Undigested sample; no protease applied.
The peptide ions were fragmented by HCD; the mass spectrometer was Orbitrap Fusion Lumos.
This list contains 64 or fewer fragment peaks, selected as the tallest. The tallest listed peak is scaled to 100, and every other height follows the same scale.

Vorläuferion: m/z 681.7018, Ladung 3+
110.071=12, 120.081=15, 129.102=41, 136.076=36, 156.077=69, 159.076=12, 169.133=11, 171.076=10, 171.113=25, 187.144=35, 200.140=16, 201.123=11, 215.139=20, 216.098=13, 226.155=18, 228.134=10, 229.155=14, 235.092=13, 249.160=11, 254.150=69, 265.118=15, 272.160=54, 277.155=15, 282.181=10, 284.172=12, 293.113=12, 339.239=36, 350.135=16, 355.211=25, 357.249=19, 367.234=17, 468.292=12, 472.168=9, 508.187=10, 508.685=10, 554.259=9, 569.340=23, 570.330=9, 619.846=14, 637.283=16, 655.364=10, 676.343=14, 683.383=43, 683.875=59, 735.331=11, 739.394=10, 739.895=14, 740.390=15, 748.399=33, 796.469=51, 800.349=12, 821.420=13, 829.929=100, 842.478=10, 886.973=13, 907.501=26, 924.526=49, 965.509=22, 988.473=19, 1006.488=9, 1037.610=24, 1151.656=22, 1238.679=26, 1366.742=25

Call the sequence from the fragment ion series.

The precursor appears at m/z 681.7018 with charge 3+; its neutral mass is 2042.084 Da.

With water plus a proton (19.018) as the starting point, the y ladder from the C-terminus reads:
y1 156.077: +137.059 = H
y2 284.172: +128.095 = K
y3 355.211: +71.039 = A
y4 468.292: +113.081 = L/I
y5 569.340: +101.048 = T
y6 683.383: +114.043 = N
y7 796.469: +113.086 = L/I
y8 924.526: +128.057 = Q
y9 1037.610: +113.084 = L/I
y10 1151.656: +114.046 = N
y11 1238.679: +87.023 = S
y 1366.742: +128.063 = a gap (could be Q, or A + G, in either order)
Spacing between the final y ion and MH+: 676.35 = a gap (residues unknown)

b series, N-terminal residue first, counted from a proton (1.007):
b2 171.113: +170.106 = a gap (could be A + V, or G + L/I, in either order)
b3 272.160: +101.047 = T
b 1006.488: +734.328 = a gap (residues unknown)

Given the precursor mass, the b ion at 272.160 and the y ion at 1366.742 break bonds that are 405.20 apart: a gap (residues unknown)

That gives {170.106}T{405.20}{128.063}SNLQLNTLAKH; these steps do not settle the rest. I and L are not distinguished.

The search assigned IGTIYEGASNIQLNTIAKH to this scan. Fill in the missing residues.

Gap 170.106 -> IG (170.106)
Gap 405.20 -> IYE (405.190)
Gap 128.063 -> GA (128.059)
Peptide mass: 2042.080 Da (calculated).

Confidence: 99%
Assigned peaks: 110.071: imm. H, 136.076: imm. Y, 156.077: y1, 159.076: GT internal, 171.113: b2, 187.144: TI-CO internal, 200.140: AK internal, 215.139: TI internal, 216.098: NT internal, 228.134: NI internal, 249.160: IY-CO internal, 254.150: b3-H2O, 265.118: YE-CO internal, 272.160: b3, 277.155: IY internal, 284.172: y2, 293.113: YE internal, 350.135: YEG internal, 355.211: y3, 367.234: b4-H2O, 468.292: y4, 569.340: y5, 619.846: y11²⁺, 655.364: y12²⁺, 683.383: y6, 683.875: y13²⁺, 739.394: y14-H2O²⁺, 739.895: y14-H2O²⁺ 13C, 740.390: y14-H2O²⁺ 13C2, 748.399: y14²⁺, 796.469: y7, 821.420: y15-NH3²⁺, 829.929: y15²⁺, 907.501: y8-NH3, 924.526: y8, 965.509: y18²⁺, 988.473: b10-H2O, 1006.488: b10, 1037.610: y9, 1151.656: y10, 1238.679: y11, 1366.742: y13